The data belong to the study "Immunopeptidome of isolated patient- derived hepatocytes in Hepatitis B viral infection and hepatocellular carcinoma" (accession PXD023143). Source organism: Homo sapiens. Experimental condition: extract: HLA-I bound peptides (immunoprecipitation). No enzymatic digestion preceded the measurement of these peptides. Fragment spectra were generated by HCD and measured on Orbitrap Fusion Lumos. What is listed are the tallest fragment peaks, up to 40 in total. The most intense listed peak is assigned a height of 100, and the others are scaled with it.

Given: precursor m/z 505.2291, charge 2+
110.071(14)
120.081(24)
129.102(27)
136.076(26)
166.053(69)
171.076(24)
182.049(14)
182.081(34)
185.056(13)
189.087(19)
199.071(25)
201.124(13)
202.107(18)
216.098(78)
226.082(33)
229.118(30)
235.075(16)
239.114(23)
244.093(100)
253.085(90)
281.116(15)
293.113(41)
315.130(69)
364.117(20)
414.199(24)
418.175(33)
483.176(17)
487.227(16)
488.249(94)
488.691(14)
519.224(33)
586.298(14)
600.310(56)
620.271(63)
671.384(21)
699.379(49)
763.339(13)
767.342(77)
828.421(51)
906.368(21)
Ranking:
1. NEAVLTESM[Oxidation] (prob. 0.99)
Modifications: oxidation on M9; Chemical formula: C40H68N10O18S; Calculated mass: 1008.4434 Da; Precursor mass error: +0.3 ppm; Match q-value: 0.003; Protein match: Protein diaphanous homolog 1 (DIAPH1, O60610); Species: Homo sapiens; Observed mass: 1008.444 Da; Stretches of unproven order: N1-E2, T6-E7
Explained peaks:
166.05 → y1
189.09 → y2-CH4SO
216.10 → a2
226.08 → b2-H2O
235.08 → y2-H2O
244.09 → b2
253.09 → y2
315.13 → b3
364.12 → y3-H2O
414.20 → b4
483.18 → y4